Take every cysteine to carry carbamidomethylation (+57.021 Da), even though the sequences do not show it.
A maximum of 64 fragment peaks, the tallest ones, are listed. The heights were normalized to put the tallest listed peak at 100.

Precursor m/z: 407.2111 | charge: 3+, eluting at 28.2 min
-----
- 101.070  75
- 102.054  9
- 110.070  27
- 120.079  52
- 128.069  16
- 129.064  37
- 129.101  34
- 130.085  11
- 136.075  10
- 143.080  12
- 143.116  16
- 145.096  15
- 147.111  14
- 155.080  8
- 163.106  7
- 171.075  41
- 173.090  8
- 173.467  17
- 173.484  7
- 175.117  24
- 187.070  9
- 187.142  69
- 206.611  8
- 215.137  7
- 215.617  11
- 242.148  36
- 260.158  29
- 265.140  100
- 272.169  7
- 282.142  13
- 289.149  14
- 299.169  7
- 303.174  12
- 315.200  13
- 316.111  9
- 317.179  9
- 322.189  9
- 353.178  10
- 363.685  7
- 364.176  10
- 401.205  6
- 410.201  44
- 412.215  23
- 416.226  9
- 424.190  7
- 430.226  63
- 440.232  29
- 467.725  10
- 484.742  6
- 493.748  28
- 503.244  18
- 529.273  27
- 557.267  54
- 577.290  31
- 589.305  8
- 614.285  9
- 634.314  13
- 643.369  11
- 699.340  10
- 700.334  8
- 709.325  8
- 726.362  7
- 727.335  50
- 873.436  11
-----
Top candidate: TIADELHHQR
Probability: 0.99
Mods: none; Theoretical neutral mass: 1218.6105 Da; Mass error: +0.8 ppm; Bonds covered: 7 of 9; Protein match: glutamine--fructose-6-phosphate transaminase (isomerizing) (ROHU_011980, A0A498LPI3); Position in protein: 522-531; Species: Labeo rohita
Fragment ions: 175.12 [y1] | 303.17 [y2] | 440.23 [y3] | 577.29 [y4] | 289.15 [y4 2+] | 467.73 [y7 2+] | 503.24 [y8 2+] | 215.14 [b2] | 401.21 [b4] | 187.14 [a2] | 101.07 [Imm-Q] | 102.05 [Imm-E] | 110.07 [Imm-H]

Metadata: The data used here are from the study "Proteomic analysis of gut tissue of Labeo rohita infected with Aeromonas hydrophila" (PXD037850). Sample: Labeo rohita. The sample: material: intestine tissue; treatment: vehicle (PBS injection); time: 48 hours post infection. Proteins were cut into peptides with trypsin. Instrument used: Orbitrap Fusion. Fragmentation used: HCD.